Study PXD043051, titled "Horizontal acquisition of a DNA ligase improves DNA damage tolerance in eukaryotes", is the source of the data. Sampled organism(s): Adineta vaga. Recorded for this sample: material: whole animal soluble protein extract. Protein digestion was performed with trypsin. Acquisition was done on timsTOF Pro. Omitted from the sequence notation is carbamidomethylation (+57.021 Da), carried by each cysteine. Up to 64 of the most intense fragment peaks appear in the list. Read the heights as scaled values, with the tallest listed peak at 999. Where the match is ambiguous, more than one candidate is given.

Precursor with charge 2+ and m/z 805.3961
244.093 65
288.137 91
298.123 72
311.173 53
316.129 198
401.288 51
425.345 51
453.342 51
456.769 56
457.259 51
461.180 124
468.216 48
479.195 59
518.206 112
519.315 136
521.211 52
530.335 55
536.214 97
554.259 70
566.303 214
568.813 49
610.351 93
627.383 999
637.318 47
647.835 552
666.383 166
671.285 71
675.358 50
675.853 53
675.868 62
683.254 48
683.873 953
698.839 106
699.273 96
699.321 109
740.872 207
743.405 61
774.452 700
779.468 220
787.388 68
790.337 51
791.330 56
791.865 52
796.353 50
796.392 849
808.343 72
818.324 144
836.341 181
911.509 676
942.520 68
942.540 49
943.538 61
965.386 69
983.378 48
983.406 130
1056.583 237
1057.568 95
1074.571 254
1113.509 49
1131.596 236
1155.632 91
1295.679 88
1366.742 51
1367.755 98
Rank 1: EWYGYHFPELIR [very high, 99%]
Modified residues: none; Calculated mass: 1608.7725 Da; Share of listed intensity explained: 63%; Backbone bonds with an ion: 9 of 11; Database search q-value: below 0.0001; Precursor neutral mass: 1608.778 Da
Ion assignments:
ion	m/z
a2	288.14
b2	316.13
y3	401.29
b3-18	461.18
b3	479.20
b4-18	518.21
internal-YGYH	521.21
y4	530.34
b4	536.21
y9^2	566.30
y5-17	610.35
y5	627.38
y10^2	647.84
a5	671.29
b5	699.27
y11^2	740.87
y6	774.45
p-18^2	796.39
a6	808.34
b6-18	818.32
b6	836.34
y7	911.51
b7-18	965.39
b7	983.41
y8	1074.57
y9	1131.60